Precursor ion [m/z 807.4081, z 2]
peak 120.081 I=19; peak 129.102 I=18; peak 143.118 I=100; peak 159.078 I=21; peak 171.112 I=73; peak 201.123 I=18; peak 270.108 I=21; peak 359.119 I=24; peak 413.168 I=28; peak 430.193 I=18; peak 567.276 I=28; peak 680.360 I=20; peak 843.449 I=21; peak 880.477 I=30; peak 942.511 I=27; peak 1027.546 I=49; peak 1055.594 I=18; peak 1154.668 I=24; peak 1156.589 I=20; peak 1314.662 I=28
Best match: AVEGTEFSILSDAFK
Probability: 0.99
Other contenders: none
Modifications: none
Mass error: +2.0 ppm
Share of listed intensity explained: 70%
Backbone bonds with an ion: 7 of 14
Measured neutral mass: 1612.802 Da
Peak labels: y5 (567.276), y6 (680.360), y8 (880.477), y9 (1027.546), y10 (1156.589), y12 (1314.662), b2 (171.112), y1-H2O (129.102), a2 (143.118), internal GT (159.078), internal SI (201.123), imm(F) (120.081)

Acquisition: Enzymatic digestion was performed using trypsin. The mass spectrometer used for acquisition was Orbitrap Astral.